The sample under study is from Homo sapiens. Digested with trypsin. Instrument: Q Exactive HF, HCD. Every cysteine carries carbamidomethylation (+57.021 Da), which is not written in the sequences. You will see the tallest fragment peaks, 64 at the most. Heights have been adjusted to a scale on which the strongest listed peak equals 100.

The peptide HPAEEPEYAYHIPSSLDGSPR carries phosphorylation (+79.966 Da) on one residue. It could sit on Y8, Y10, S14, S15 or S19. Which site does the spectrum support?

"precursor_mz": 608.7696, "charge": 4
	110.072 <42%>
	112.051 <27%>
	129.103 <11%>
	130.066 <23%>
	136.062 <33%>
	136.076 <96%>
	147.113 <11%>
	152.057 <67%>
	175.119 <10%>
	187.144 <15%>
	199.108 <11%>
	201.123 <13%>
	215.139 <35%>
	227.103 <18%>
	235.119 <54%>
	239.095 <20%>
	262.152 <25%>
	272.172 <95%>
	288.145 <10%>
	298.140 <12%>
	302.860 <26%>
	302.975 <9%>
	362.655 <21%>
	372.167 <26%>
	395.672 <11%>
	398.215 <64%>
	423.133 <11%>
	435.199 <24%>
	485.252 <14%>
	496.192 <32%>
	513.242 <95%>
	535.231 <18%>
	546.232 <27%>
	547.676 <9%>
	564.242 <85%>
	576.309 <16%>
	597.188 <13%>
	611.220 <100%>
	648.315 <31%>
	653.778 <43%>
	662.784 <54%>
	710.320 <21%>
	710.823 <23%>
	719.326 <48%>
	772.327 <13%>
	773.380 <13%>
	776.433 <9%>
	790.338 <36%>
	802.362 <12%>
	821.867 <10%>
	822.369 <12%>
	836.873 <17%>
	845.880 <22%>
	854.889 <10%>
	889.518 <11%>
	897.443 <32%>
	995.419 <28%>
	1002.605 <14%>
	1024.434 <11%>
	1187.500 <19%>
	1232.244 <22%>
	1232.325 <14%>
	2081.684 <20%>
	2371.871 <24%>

Site: S19. Peptide: HPAEEPEYAYHIPSSLDGS[Phospho]PR. For y6++ at 362.655, y4+ at 496.192 and y5+ at 611.220, S19 gives a match and placement on S15 gives none. Judged by y6++ at 362.655, y4+ at 496.192 and y5+ at 611.220, the fit is to S19 and not to S14. The fragment evidence, y5+ at 611.220, b11++ at 662.784 and b12++ at 719.326, agrees with S19 but not with Y10.

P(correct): 99%
Labelled peaks:
- 110.072: immonium H
- 136.076: immonium Y
- 175.119: y1+
- 199.108: EP-CO internal
- 201.123: SL internal
- 227.103: EP internal
- 235.119: b2+
- 272.172: y2+
- 288.145: b3-H2O+
- 298.140: PAE internal
- 362.655: y6++
- 372.167: AYH internal
- 395.672: b7++
- 398.215: y4-H3PO4+
- 435.199: b4+
- 485.252: AYHI internal
- 496.192: y4+
- 513.242: y5-H3PO4+
- 535.231: YAYH internal
- 546.232: b5-H2O+
- 564.242: b5+
- 611.220: y5+
- 653.778: b11-H2O++
- 662.784: b11++
- 710.320: b12-H2O++
- 710.823: b12-H2O++ 13C
- 719.326: b12++
- 772.327: b7-H2O+
- 790.338: b7+
- 802.362: b14-H2O++
- 821.867: y14++
- 822.369: y14++ 13C
- 845.880: b15-H2O++
- 854.889: b15++
- 897.443: y9-H3PO4+
- 995.419: y9+
- 1024.434: b9+
- 1187.500: b10+